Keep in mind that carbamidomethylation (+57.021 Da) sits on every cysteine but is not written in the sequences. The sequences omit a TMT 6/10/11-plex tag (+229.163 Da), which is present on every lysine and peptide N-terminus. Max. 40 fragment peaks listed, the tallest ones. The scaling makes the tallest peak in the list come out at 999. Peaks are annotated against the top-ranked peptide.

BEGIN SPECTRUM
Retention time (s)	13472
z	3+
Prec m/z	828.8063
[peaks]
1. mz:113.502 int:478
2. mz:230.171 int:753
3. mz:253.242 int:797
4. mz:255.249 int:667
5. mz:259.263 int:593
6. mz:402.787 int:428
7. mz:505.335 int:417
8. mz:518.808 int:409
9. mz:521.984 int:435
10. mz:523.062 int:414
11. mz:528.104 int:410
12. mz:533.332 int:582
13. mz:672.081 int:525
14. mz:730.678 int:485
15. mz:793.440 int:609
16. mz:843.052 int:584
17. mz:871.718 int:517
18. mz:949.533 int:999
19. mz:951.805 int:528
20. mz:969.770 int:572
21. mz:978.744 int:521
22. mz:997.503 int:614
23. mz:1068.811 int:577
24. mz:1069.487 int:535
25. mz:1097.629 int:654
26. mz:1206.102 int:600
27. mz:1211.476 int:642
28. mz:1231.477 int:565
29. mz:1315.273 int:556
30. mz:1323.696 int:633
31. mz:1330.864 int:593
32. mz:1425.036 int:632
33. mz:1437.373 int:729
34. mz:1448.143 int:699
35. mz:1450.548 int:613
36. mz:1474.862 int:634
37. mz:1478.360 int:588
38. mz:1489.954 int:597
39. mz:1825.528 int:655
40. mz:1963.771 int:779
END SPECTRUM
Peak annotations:
  230.171 intact tag
  505.335 a(3)
  533.332 b(3)
  793.440 b(5)
  949.533 b(7)
  1323.696 y(9)
Possible peptides: {"GFVPYVGIVTILMNDYPK": "55%", "M[+15.9949]IPKNFKCLNLSCR": "10%"}
Neutral mass: 2483.397 Da

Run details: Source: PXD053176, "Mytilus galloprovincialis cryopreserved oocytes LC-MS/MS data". The specimen is from Mytilus galloprovincialis. Sample conditions: material: oocytes; multiplexed conditions: seawater control, DMSO 1.5 M, ethylene glycol 1.5 M, each cryoprotectant with flash freezing or monitored slow freezing; fraction: 8. Digestion protease: trypsin. Source instrument: LTQ Orbitrap Elite.